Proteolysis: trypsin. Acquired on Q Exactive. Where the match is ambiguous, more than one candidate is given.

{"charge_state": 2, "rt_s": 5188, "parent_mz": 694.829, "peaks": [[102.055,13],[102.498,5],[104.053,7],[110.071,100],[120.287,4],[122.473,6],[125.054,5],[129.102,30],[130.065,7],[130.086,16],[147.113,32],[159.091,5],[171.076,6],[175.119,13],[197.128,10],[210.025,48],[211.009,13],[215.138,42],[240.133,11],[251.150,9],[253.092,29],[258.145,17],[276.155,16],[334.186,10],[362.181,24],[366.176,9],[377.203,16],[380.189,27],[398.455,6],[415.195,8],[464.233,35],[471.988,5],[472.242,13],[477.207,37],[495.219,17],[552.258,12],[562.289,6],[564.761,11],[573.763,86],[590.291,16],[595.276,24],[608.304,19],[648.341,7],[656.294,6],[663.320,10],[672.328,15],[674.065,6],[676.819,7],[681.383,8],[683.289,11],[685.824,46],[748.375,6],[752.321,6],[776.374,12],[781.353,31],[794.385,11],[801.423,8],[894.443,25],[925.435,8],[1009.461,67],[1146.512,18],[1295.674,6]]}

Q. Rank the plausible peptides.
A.
  EIHDLWMSTEK	0.99

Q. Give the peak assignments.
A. [(147.11, "y1+ +K"), (276.16, "y2+ +E"), (377.20, "y3+ +T"), (464.23, "y4+ +S"), (595.28, "y5+ +M"), (781.35, "y6+ +W"), (894.44, "y7+ +L"), (1009.46, "y8+ +D"), (1146.51, "y9+ +H"), (573.76, "y9++"), (380.19, "b3+ +EIH"), (495.22, "b4+ +D"), (608.30, "b5+ +L"), (794.39, "b6+ +W"), (925.44, "b7+ +M"), (129.10, "y1-H2O+"), (130.09, "y1-NH3+"), (258.15, "y2-H2O+"), (564.76, "y9-H2O++"), (362.18, "b3-H2O+"), (477.21, "b4-H2O+"), (590.29, "b5-H2O+"), (776.37, "b6-H2O+"), (102.06, "a1+"), (215.14, "a2+"), (685.82, "parent-H2O++"), (251.15, "int(IH)"), (253.09, "int(HD)"), (366.18, "int(IHD)"), (415.20, "int(DLW)"), (552.26, "int(HDLW)"), (104.05, "Imm-M"), (110.07, "Imm-H"), (159.09, "Imm-W")]

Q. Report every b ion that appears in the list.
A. b3, b4, b5, b6 and b7.

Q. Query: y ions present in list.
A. y1, y2, y3, y4, y5, y6, y7, y8 and y9.

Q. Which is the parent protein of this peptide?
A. Uncharacterized protein (ECC02_009156, A0A7J6XUY3, Trypanosoma cruzi), residues 63 to 73.

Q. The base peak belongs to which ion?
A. The ion Imm-H accounts for m/z 110.071: the immonium ion of histidine.